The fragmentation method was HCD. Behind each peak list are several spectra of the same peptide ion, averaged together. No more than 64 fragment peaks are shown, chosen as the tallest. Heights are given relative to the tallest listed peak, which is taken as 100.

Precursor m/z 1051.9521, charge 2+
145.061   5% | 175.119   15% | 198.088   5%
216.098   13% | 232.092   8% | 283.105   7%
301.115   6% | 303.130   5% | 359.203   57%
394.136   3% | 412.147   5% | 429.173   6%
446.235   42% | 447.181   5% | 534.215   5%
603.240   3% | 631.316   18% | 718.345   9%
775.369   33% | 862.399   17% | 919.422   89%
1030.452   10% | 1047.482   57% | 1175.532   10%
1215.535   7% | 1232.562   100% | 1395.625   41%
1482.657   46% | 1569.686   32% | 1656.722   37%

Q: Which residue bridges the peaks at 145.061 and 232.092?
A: The separation is 87.031, consistent with serine (S) at residue mass 87.032.

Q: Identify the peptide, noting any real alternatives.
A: SGSSQSSSYGQQGSGSGQSPSR
Estimated probability: 99%

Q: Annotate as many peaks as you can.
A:
- 145.06: b2
- 175.12: y1
- 198.09: internal SQ-H2O
- 216.10: internal SQ
- 232.09: b3
- 301.12: b4-H2O
- 303.13: internal SSQ
- 359.20: y3
- 429.17: b5-H2O
- 446.24: y4
- 447.18: b5
- 534.22: b6
- 603.24: b7-H2O
- 631.32: y6
- 718.35: y7
- 775.37: y8
- 862.40: y9
- 919.42: y10
- 1030.45: y11-NH3
- 1047.48: y11
- 1175.53: y12
- 1215.54: y13-NH3
- 1232.56: y13
- 1395.63: y14
- 1482.66: y15
- 1569.69: y16
- 1656.72: y17

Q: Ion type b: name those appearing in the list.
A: b2, b3, b5 and b6.

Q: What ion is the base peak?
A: mz=1232.562; ion=y13; description=the last 13 residues (GQQGSGSGQSPSR), charge 1+

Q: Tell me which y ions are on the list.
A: y1, y3, y4, y6, y7, y8, y9, y10, y11, y12, y13, y14, y15, y16 and y17.